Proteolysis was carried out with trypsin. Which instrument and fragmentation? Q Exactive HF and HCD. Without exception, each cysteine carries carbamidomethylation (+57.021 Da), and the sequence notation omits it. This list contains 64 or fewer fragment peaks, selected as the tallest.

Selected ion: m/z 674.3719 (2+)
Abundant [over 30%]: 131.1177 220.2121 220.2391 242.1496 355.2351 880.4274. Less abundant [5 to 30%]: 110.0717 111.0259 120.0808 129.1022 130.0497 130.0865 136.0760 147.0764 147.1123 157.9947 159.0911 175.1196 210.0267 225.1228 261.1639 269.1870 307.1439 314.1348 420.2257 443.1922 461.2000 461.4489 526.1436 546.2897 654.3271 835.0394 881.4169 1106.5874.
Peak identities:
ion	m/z
y1 +K	147.11
y2 +C	307.14
y3 +I	420.23
y5 +SF	654.33
y7 +PE	880.43
y9 +LL	1106.59
b2 +LQ	242.15
b3 +L	355.24
y1-H2O	129.10
y1-NH3	130.09
b2-NH3	225.12
int PES	314.13
int PESF	461.20
immonium F	120.08
Match: LQLLPESFICK
Posterior probability: 0.99
Alternative assignments: nothing close
Modifications: only the fixed ones
Error: +1.8 ppm
Backbone bonds with an ion: 7 of 10
Precursor neutral mass: 1346.729 Da